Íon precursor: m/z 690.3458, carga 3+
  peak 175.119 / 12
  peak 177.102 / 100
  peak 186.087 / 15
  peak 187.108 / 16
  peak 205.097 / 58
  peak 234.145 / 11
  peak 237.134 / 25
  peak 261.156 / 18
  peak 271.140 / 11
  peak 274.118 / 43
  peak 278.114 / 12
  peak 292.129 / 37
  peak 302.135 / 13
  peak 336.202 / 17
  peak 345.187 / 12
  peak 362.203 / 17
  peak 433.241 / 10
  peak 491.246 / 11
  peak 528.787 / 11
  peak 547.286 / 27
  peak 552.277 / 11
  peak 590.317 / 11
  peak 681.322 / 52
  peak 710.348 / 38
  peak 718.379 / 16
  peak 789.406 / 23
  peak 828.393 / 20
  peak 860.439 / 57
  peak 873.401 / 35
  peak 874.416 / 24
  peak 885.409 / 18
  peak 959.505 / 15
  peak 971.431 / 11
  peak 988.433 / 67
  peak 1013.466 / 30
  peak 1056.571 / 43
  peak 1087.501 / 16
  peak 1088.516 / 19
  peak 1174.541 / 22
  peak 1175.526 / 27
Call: VHVTDEFGQPVAAQVQESK
Match probability: 98%
Lower-ranked matches: -
Elemental formula: C90H141N25O31 | Precursor error: -3.4 ppm | Share of listed intensity explained: 37% | Cleavages seen: 14 of 18 | Residues whose order the peaks leave open: V1-H2, T4-D5, Q16-E17, S18-K19
Explained peaks:
y8: 860.439
b6: 681.322
y10: 1056.571
b9: 1013.466
b2: 237.134
y7: 789.406
b7: 828.393
b8: 885.409
b3: 336.202
y6: 718.379
y9: 959.505
y10^2: 528.787
b5: 552.277
y2: 234.145
y5: 590.317
internal AAQ: 271.140
y4: 491.246

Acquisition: The analysed material came from Mustela nigripes. The sample: material: semen (pooled by diet group); method: C18 nanoLC 60 min, Orbitrap Exploris 480, data-dependent acquisition. Digestion of the proteins employed trypsin.